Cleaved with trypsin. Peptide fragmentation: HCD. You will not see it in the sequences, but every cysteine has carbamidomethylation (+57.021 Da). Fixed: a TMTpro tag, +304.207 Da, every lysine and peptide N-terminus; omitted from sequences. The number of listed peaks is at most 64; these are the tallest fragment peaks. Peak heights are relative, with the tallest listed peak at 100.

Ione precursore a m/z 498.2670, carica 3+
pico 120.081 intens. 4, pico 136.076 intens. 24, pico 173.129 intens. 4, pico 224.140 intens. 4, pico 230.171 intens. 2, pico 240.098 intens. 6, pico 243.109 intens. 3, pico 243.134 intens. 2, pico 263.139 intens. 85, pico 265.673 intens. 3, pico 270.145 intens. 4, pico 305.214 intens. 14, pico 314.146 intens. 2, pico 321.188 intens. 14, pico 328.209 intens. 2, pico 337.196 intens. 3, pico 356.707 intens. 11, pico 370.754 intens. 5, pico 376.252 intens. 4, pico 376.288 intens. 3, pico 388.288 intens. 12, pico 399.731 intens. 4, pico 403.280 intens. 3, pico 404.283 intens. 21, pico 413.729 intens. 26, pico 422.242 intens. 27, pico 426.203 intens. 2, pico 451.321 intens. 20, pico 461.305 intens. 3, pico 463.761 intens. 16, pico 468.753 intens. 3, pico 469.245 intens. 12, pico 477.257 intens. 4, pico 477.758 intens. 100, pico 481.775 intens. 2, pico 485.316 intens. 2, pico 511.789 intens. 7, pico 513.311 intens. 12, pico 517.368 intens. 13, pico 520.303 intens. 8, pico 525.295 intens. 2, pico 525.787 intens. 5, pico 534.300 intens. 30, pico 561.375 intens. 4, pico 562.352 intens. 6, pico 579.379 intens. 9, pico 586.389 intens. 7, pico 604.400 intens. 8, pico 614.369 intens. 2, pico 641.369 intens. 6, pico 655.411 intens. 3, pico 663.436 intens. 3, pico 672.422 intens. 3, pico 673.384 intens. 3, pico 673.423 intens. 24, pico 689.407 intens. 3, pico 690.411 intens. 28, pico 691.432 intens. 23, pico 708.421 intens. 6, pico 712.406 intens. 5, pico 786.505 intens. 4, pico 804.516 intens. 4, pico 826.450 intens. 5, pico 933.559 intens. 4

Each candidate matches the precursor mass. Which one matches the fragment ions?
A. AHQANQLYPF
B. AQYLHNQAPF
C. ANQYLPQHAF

Best fit: A

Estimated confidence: very high
What each peak is:
m/z 120.081: imm(F)
m/z 136.076: imm(Y)
m/z 243.109: internal NQ
m/z 263.139: y2
m/z 305.214: tag ion
m/z 314.146: internal QAN
m/z 321.188: b3^2
m/z 356.707: b4^2
m/z 376.252: b1
m/z 413.729: b5^2
m/z 426.203: y3
m/z 468.753: b6-H2O^2
m/z 469.245: b6-NH3^2
m/z 477.758: b6^2
m/z 485.316: a2
m/z 513.311: b2
m/z 525.295: b7-H2O^2
m/z 525.787: b7-NH3^2
m/z 534.300: b7^2
m/z 641.369: b3
m/z 712.406: b4
m/z 826.450: b5